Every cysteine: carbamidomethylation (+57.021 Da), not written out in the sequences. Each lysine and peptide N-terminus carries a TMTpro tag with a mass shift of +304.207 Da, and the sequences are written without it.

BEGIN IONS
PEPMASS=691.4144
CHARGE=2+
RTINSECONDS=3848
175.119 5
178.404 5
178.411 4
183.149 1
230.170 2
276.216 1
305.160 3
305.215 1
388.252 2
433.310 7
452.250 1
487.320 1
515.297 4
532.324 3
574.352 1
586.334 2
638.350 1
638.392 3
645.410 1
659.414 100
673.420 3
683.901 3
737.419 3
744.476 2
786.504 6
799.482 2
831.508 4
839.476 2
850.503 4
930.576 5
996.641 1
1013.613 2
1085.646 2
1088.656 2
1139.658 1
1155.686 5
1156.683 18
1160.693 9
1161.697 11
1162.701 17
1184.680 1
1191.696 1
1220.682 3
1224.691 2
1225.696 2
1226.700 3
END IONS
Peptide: M[Oxidation]VSVLPIFR
Match probability: 90%
Formula: C58[13C]7H109N13[15N]2O15S
Calculated mass: 1380.8124 Da
Bond coverage: 6 of 8
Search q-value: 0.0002
Protein match: NHL repeat-containing protein 2 (NHLRC2, Q8NBF2)
Taxon: Homo sapiens
Residues whose order the peaks leave open: P6-F8
Interpreted peaks: y1 +R (175.119), y4 +PIF (532.324), y5 +L (645.410), y6 +V (744.476), y7 +S (831.508), y8 +V (930.576), b1 +M[Oxidation] (452.250), b3 +VS (638.350), b4 +V (737.419), b5 +L (850.503), y2-NH3 (305.160), y4-NH3 (515.297), b2-CH4SO (487.320), b3-CH4SO (574.352), b4-CH4SO (673.420), b5-CH4SO (786.504), b7-CH4SO (996.641), precursor-CH4SO^2 (659.414), whole tag (305.215)

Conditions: Biological source: Homo sapiens. The protease used was trypsin. Which instrument and fragmentation? Orbitrap Fusion Lumos and HCD.